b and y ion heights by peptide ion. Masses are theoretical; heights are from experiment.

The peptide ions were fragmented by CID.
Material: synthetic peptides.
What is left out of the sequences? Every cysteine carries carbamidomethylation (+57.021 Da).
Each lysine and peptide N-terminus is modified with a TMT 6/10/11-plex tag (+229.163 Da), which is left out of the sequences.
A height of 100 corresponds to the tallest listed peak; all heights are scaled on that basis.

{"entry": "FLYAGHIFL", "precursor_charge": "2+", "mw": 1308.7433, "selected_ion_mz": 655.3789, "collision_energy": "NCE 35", "peakList": {"279.170": [1.0, "y(2)"],"459.755": [100.0, "b(6)++"],"490.323": [2.0, "b(2)"],"516.297": [81.0, "b(7)++"],"589.832": [51.0, "b(8)++"],"724.423": [3.0, "b(4)"],"781.445": [15.0, "b(5)"],"918.503": [10.0, "b(6)"],"1031.588": [2.0, "b(7)"]}}

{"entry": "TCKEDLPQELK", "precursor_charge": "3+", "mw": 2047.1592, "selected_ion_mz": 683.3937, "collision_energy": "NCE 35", "peakList": {"376.276": [5.0, "y(1)"],"422.260": [6.0, "y(5)++"],"489.360": [12.0, "y(2)"],"546.792": [100.0, "b(5)++"],"603.334": [26.0, "b(6)++"],"618.402": [6.0, "y(3)"],"651.860": [3.0, "b(7)++"],"715.889": [6.0, "b(8)++"],"746.461": [3.0, "y(4)"],"780.411": [8.0, "b(9)++"],"836.953": [4.0, "b(10)++"],"843.514": [18.0, "y(5)"],"859.482": [3.0, "y(10)++"],"956.598": [33.0, "y(6)"],"1071.625": [1.0, "y(7)"],"1092.576": [3.0, "b(5)"],"1205.660": [5.0, "b(6)"]}}

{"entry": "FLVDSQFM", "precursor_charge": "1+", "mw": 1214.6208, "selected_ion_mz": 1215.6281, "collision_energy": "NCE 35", "peakList": {"377.239": [10.0, "b(1)"],"490.323": [21.0, "b(2)"],"589.391": [25.0, "b(3)"],"704.418": [100.0, "b(4)"],"791.450": [21.0, "b(5)"],"839.397": [1.0, "y(7)"],"919.509": [65.0, "b(6)"],"1066.577": [68.0, "b(7)"]}}

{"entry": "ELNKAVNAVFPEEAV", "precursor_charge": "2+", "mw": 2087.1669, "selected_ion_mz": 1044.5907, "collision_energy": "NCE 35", "peakList": {"359.213": [1.0, "b(1)"],"472.297": [2.0, "b(2)"],"544.261": [18.0, "y(5)"],"586.340": [1.0, "b(3)"],"614.377": [14.0, "b(7)++"],"649.895": [29.0, "b(8)++"],"691.330": [20.0, "y(6)"],"699.429": [51.0, "b(9)++"],"772.964": [100.0, "b(10)++"],"821.490": [2.0, "b(11)++"],"886.011": [20.0, "b(12)++"],"943.598": [5.0, "b(4)"],"950.533": [48.0, "b(13)++"],"975.478": [1.0, "y(9)"],"986.051": [39.0, "b(14)++"],"1014.635": [6.0, "b(5)"],"1113.703": [13.0, "b(6)"],"1227.746": [7.0, "b(7)"],"1298.783": [12.0, "b(8)"],"1397.852": [40.0, "b(9)"],"1544.920": [47.0, "b(10)"]}}